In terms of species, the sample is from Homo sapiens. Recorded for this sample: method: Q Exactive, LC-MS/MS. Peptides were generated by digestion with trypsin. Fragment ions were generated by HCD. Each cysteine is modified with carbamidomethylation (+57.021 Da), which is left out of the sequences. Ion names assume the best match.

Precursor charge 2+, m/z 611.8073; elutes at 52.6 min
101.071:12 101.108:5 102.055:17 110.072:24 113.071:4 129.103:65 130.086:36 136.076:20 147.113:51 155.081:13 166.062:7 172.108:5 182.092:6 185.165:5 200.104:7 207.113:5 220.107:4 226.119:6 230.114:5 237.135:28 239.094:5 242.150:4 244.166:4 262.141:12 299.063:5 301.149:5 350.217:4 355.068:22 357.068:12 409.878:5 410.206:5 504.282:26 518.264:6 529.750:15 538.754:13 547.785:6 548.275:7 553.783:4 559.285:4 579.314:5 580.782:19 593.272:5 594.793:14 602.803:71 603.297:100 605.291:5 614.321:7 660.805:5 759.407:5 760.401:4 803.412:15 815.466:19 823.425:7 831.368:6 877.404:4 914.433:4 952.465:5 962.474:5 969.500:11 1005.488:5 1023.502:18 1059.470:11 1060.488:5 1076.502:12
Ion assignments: 147.113 = y1, 262.141 = y2, 823.425 = y6, 952.465 = y7, 1023.502 = y8, 547.785 = y9(2+), 200.104 = b2, 1076.502 = b9, 538.754 = b9(2+), 129.103 = y1-H2O, 130.086 = y1-NH3, 1005.488 = y8-H2O, 182.092 = b2-H2O, 831.368 = b7-NH3, 1059.470 = b9-NH3, 529.750 = b9-H2O(2+), 101.071 = a1, 172.108 = a2, 602.803 = precursor-H2O(2+), 603.297 = precursor-NH3(2+), 101.108 = imm(K), 102.055 = imm(E), 136.076 = imm(Y)
Best candidate: QAAEYREIDK
Conf.: very strong
Also possible: -
Modified residues: none | Monoisotopic mass: 1221.5990 Da | Precursor error: +0.9 ppm | Matched intensity: 59% | Backbone bonds with an ion: 6 of 9 | Protein's organism: Homo sapiens | Precursor neutral mass: 1221.600 Da | Order not shown by the fragments: Y5-I8